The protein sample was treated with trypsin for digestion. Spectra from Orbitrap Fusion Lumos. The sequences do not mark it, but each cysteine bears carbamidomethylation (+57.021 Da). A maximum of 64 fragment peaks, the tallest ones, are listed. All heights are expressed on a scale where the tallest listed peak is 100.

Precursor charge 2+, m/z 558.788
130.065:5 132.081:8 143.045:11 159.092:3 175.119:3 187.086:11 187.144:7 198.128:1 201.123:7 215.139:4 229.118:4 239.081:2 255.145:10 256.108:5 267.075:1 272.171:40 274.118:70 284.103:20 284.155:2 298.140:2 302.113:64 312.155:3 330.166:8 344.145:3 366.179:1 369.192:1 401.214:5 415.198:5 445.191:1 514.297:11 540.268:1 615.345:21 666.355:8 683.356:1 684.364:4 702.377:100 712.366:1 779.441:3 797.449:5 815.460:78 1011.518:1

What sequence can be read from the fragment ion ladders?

The precursor at m/z 558.788 with charge 2+ has a neutral mass of 1115.561 Da.

y ladder, starting at 19.018 for water plus a proton, read from the C-terminus:
y1 175.119: +156.101 = R
y2 272.171: +97.052 = P
y3 401.214: +129.043 = E
y4 514.297: +113.083 = L/I
y5 615.345: +101.048 = T
y6 702.377: +87.032 = S
y7 815.460: +113.083 = L/I
From the end of the y ladder to the whole peptide (MH+): 301.11 = possibly D + W

b ladder (N-terminus first), start = proton (1.007):
b2 302.113: +301.106 = possibly D + W
b3 415.198: +113.085 = L/I

Combined: <gap 301.106>LSTLEPR. These steps give only the mass of each gap. Each L may be isoleucine.

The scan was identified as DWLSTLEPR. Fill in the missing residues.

301.106 Da is DW, whose residues add up to 301.106.
Total: 1115.561 Da calculated, 1115.561 Da from the precursor.

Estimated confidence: firm
Annotation:
- Imm-W, 159.092
- y1+, 175.119
- internal TL-CO, 187.144
- internal LS, 201.123
- internal TL, 215.139
- y2-NH3+, 255.145
- y2+, 272.171
- a2+, 274.118
- b2-H2O+, 284.103
- b2+, 302.113
- y3+, 401.214
- b3+, 415.198
- y4+, 514.297
- y5+, 615.345
- y6-H2O+, 684.364
- y6+, 702.377
- y7-H2O+, 797.449
- y7+, 815.460